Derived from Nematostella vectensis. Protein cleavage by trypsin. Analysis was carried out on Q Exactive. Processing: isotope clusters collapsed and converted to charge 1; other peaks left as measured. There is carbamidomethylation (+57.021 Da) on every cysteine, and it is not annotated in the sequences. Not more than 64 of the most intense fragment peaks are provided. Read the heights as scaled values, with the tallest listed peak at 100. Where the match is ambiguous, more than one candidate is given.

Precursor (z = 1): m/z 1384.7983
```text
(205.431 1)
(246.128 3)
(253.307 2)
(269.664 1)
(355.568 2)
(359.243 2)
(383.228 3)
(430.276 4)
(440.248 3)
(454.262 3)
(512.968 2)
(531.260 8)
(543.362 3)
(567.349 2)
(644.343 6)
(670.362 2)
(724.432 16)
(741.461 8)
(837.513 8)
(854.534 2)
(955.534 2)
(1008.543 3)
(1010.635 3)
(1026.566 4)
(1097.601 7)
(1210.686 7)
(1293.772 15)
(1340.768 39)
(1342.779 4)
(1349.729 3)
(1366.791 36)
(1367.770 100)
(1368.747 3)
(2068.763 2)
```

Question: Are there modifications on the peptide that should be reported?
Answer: No modification to report.

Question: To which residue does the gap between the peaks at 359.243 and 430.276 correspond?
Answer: The spacing of 71.033 matches alanine (A), whose residue mass is 71.037.

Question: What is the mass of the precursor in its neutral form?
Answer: With 1.00728 as the proton mass, (m/z − 1.00728) × 1 = 1383.791 Da.

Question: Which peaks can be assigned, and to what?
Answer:
- a_2, 246.128
- y_3, 359.243
- internal-PTLA, 383.228
- y_4, 430.276
- b_5, 531.260
- y_5, 543.362
- internal-PTLAAL, 567.349
- b_6, 644.343
- y_7-NH3, 724.432
- y_7, 741.461
- y_8-NH3, 837.513
- b_9, 955.534
- b_10-H2O, 1008.543
- y_10, 1010.635
- b_10, 1026.566
- b_11, 1097.601
- b_12, 1210.686
- precursor-H2O, 1366.791
- precursor-NH3, 1367.770

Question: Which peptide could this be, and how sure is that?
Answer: CITGVLPTLAALR, 0.98

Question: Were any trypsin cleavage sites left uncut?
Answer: The peptide contains none.

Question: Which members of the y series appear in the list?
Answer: y3, y4, y5, y7 and y10.

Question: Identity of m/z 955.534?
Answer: At m/z 955.534 the ion is b_9, which denotes the first 9 residues (CITGVLPTL), charge 1+.

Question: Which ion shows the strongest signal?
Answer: m/z 1367.770 is labelled precursor-NH3, which refers to the whole peptide after loss of ammonia.